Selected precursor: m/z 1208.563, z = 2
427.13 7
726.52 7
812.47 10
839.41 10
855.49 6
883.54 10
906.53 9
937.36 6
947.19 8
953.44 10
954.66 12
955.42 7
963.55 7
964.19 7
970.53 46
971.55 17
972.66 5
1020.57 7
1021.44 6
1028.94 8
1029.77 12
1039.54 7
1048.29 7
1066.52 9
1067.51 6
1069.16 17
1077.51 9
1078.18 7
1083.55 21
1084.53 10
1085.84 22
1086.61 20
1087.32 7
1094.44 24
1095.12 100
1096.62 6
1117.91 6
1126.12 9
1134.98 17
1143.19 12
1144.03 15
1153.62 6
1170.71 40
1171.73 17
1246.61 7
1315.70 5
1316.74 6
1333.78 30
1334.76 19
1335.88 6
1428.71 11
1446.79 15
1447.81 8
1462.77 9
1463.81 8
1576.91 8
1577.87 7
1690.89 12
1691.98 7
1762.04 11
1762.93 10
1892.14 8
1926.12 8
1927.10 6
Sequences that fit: {"DLPAEEANNEYSLSAHLANNMI": 0.99}
Modified residues: none; Calculated mass: 2415.1013 Da; Backbone bonds with an ion: 13 of 21; From protein: Multifunctional protein ura1 (ura1, Q09794); Location: 1446-1467; Observed mass: 2415.111 Da; Stretches of unproven order: D1-E6, S12-L13, H16-A18
Ion assignments:
- b7, 726.52
- y7, 812.47
- y8, 883.54
- b9, 954.66
- b18(2+), 963.55
- y9, 970.53
- y9 M+1, 971.55
- b19(2+), 1020.57
- b10-NH3, 1066.52
- b10-NH3 M+1, 1067.51
- b20(2+), 1077.51
- b10, 1083.55
- b10 M+1, 1084.53
- y20-H2O(2+), 1085.84
- b21(2+), 1143.19
- y11-NH3, 1153.62
- y11, 1170.71
- y11 M+1, 1171.73
- b11, 1246.61
- y12, 1333.78
- y12 M+1, 1334.76
- b13-H2O, 1428.71
- b13, 1446.79
- b13 M+1, 1447.81
- y13, 1462.77
- y13 M+1, 1463.81
- y14, 1576.91
- y14 M+1, 1577.87
- y15, 1690.89
- y15 M+1, 1691.98
- y16, 1762.04
- y16 M+1, 1762.93
- b18, 1926.12
- b18 M+1, 1927.10

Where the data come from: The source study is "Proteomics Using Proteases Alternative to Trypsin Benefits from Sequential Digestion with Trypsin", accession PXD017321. Sample organism: Schizosaccharomyces pombe OY26. Acquired on LTQ Orbitrap Elite with CID. Fragment masses are of low resolution, good to about 0.5 m/z.